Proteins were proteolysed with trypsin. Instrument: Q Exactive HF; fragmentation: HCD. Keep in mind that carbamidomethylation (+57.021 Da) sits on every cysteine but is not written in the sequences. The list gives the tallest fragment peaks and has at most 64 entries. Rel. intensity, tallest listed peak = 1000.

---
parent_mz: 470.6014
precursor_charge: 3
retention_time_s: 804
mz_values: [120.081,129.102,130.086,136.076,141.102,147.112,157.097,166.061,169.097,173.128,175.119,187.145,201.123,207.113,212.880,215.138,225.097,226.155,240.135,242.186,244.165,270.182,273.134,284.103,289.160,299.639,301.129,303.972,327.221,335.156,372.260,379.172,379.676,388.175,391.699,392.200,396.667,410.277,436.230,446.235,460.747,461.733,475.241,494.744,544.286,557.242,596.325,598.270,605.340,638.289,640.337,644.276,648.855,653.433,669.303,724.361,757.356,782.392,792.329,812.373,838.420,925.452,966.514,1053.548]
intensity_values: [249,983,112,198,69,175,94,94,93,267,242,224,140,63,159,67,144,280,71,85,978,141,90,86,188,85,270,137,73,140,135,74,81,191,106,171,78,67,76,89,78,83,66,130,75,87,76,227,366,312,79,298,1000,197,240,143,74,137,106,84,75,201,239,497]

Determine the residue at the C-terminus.
K, lysine.

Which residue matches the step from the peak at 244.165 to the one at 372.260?
Peak-to-peak difference 128.095; matches lysine (K), residue mass 128.095.

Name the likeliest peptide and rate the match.
  LSGNNRDPALKPK (almost certain, 99%)

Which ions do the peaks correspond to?
129.10: y1-H2O, 130.09: y1-NH3, 147.11: y1, 173.13: a2, 201.12: b2, 226.16: y2-H2O, 240.14: b3-H2O, 244.17: y2, 270.18: y5-NH3^2, 327.22: y6^2, 372.26: y3, 410.28: int. PALK, 596.33: y11-H2O^2, 605.34: y11^2, 640.34: y12-NH3^2, 648.86: y12^2, 653.43: y6, 757.36: b7, 925.45: b9

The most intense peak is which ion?
The ion observed at m/z 648.855 is y12^2. It represents the last 12 residues (SGNNRDPALKPK), charge 2+.

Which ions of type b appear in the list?
b2, b7 and b9.

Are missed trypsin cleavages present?
1 in total, after R6.